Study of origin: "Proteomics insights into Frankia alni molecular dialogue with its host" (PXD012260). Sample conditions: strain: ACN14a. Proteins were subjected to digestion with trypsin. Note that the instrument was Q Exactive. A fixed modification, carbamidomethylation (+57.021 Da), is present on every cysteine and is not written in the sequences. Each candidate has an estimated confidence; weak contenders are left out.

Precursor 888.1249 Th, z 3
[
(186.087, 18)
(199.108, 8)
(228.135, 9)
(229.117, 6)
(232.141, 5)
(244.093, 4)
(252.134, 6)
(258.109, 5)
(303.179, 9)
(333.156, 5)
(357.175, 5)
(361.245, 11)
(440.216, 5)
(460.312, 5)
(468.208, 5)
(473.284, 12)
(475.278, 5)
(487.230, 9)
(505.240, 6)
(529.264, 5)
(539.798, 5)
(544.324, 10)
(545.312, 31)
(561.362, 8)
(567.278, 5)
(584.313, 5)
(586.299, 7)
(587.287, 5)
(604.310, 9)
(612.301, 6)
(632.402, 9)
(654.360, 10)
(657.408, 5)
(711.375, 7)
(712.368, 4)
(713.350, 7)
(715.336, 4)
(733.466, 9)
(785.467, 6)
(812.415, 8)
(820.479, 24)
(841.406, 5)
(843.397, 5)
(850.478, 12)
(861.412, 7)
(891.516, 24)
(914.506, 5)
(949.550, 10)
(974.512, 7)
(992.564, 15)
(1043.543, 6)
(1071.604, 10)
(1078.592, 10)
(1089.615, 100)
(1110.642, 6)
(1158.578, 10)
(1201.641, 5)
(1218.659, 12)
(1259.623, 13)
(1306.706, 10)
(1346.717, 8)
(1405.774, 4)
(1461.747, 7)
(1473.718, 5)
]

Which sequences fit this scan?
GQFTAVEGALNLDGAEPTASTATVTIK, confident

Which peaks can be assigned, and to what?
{"b2": 186.087, "internal PT": 199.108, "internal LN": 228.135, "internal VE": 229.117, "internal DGA": 244.093, "internal EGA": 258.109, "b3": 333.156, "internal AVEG": 357.175, "y3": 361.245, "y4": 460.312, "b5-H2O": 487.230, "b5": 505.240, "internal PTASTA": 529.264, "y11^2": 545.312, "y5": 561.362, "b6-H2O": 586.299, "b6-NH3": 587.287, "b6": 604.310, "y6": 632.402, "b7-H2O": 715.336, "y8": 820.479, "b9-H2O": 843.397, "b9": 861.412, "y9": 891.516, "y10": 992.564, "y11-H2O": 1071.604, "y11": 1089.615, "y12": 1218.659, "y14": 1346.717, "y15": 1461.747}
Likely interfering peptide: RLPSEAPVVELDVTDEEQLAGLAGR [z=3] - y2 232.141, y3 303.179, y5 473.284, y6 544.324, b6 654.360, y7 657.408, y8 785.467, b8 850.478, y9 914.506, b9 949.550, y10 1043.543, b10 1078.592, y11 1158.578, y12 1259.623, b12 1306.706, b13 1405.774, y14 1473.718